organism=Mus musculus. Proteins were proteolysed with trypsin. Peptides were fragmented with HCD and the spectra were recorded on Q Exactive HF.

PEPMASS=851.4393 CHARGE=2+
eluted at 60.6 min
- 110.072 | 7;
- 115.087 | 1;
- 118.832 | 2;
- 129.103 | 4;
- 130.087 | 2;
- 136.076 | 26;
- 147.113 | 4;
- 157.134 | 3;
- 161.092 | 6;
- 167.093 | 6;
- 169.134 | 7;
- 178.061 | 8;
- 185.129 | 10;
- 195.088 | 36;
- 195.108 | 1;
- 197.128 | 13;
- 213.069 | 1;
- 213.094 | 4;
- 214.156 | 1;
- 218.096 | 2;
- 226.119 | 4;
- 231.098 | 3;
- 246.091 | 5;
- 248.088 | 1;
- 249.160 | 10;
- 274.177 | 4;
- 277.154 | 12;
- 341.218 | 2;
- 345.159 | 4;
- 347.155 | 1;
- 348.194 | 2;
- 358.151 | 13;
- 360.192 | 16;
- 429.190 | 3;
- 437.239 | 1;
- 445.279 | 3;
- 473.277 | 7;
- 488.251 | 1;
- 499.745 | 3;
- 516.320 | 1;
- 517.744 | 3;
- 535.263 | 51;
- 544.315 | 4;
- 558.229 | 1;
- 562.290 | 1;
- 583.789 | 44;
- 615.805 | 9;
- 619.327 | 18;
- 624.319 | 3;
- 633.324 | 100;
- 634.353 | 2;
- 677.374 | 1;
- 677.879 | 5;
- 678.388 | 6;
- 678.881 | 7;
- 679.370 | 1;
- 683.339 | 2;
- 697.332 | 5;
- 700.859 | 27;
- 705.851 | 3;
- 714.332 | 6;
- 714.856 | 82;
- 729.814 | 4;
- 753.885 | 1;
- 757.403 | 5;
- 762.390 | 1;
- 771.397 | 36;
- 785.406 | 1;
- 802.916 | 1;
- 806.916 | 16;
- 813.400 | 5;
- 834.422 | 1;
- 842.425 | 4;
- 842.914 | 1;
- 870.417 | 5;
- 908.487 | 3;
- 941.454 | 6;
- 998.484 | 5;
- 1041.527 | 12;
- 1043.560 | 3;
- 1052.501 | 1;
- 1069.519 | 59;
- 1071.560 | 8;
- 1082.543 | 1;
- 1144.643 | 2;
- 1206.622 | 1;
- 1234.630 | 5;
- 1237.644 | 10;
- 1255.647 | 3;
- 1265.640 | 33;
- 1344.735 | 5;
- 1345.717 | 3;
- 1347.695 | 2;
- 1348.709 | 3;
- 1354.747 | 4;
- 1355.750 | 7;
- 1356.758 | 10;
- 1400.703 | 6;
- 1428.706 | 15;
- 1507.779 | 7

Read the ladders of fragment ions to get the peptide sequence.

The precursor at m/z 851.4393 with charge 2+ has a neutral mass of 1700.864 Da.

In the y series, reading runs from the C-terminus and begins at water plus a proton (19.018):
y2 161.092: +142.074 = a mass that would fit A + A
y3 274.177: +113.085 = L/I
y4 437.239: +163.062 = Y
y? 1144.643: +707.404 = an unassigned stretch
y? 1344.735: +200.092 = a mass that would fit A + E
y? 1507.779: +163.044 = Y
What remains between the final y ion and the whole peptide (MH+)? 194.09 = a mass that would fit G + H, or P + P

b series, N-terminal residue first, counted from a proton (1.007):
b2 195.088: +194.081 = a mass that would fit G + H
b3 358.151: +163.063 = Y
b4 429.190: +71.039 = A
b5 558.229: +129.039 = E
b6 714.332: +156.103 = R
b7 813.400: +99.068 = V
b8 870.417: +57.017 = G
b9 941.454: +71.037 = A
b10 998.484: +57.030 = G
b11 1069.519: +71.035 = A
b13 1265.640: +196.121 = a mass that would fit P + V
b14 1428.706: +163.066 = Y
MH+ minus water minus the last b ion: 255.15 = a mass that would fit R + V

From these steps alone: <gap 194.081>YAERVGAGA<gap 196.121>YL<gap 142.074>. Any L could be I.

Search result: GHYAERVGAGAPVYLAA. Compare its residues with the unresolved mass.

- GH: calculated 194.080, observed 194.081
- PV: calculated 196.121, observed 196.121
- AA: calculated 142.074, observed 142.074
Whole peptide: calculated 1700.863 Da, measured 1700.864.

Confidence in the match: high, 99%
Ions assigned: 110.072 is immonium H, 136.076 is immonium Y, 157.134 is internal LA-CO, 161.092 is y2+, 167.093 is a2+, 169.134 is internal PV-CO, 185.129 is internal LA, 195.088 is b2+, 197.128 is internal PV, 226.119 is internal GAP, 249.160 is internal YL-CO, 274.177 is y3+, 277.154 is internal YL, 348.194 is internal YLA, 358.151 is b3+, 360.192 is internal PVY, 429.190 is b4+, 437.239 is y4+, 473.277 is internal PVYL, 499.745 is b10++, 535.263 is b11++, 544.315 is internal PVYLA, 558.229 is b5+, 583.789 is b12++, 624.319 is b13-H2O++, 633.324 is b13++, 705.851 is b14-H2O++, 714.332 is b6+, 714.856 is b14++, 762.390 is b15-H2O++, 771.397 is b15++, 785.406 is a7+, 806.916 is b16++, 813.400 is b7+, 842.425 is a8+, 870.417 is b8+, 941.454 is b9+, 998.484 is b10+, 1041.527 is a11+, 1052.501 is b11-NH3+, 1069.519 is b11+, 1144.643 is y12+, 1237.644 is a13+, 1265.640 is b13+, 1344.735 is y14+, 1400.703 is a14+, 1428.706 is b14+, 1507.779 is y15+